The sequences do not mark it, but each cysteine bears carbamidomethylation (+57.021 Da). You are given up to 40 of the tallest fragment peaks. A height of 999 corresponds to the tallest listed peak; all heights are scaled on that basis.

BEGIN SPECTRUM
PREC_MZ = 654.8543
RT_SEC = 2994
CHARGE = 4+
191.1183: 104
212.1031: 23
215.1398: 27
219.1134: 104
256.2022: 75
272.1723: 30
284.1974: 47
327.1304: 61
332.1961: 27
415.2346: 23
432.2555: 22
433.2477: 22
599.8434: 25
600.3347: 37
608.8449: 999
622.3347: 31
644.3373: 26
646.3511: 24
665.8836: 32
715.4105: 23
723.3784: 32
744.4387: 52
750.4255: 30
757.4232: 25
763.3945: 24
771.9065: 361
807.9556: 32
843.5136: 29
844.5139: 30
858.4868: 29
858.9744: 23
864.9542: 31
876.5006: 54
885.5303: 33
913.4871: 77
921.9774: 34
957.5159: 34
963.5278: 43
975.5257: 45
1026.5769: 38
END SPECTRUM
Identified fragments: 432.2555 -> y4; 876.5006 -> y8; 963.5278 -> y9 +S; 608.8449 -> y11++ +PR; 723.3784 -> y13++ +ND; 771.9065 -> y14++ +P; 864.9542 -> y16++ +SV; 921.9774 -> y17++ +N; 219.1134 -> b2 +AF; 332.1961 -> b3 +I; 433.2477 -> b4 +T; 646.3511 -> b6 +VN; 975.5257 -> b9 +KNS; 858.4868 -> y8-H2O; 599.8434 -> y11-H2O++; 600.3347 -> y11-NH3++; 763.3945 -> y14-NH3++; 415.2346 -> b4-H2O; 757.4232 -> b7-NH3; 957.5159 -> b9-H2O; 191.1183 -> a2; 212.1031 -> int PN; 215.1398 -> int IT; 327.1304 -> int PND
Best match: AFITVNKNSVPNDPRSPFVTSGLR
Match confidence: firm, 99%
Could also be: none in contention
Modifications: none
Precursor error: +2.3 ppm
Matched intensity: 78%
Bonds covered: 13 of 23
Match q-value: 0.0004

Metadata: Enzyme used for proteolysis: trypsin. The instrument in this experiment was Q Exactive HF; ions were fragmented by HCD.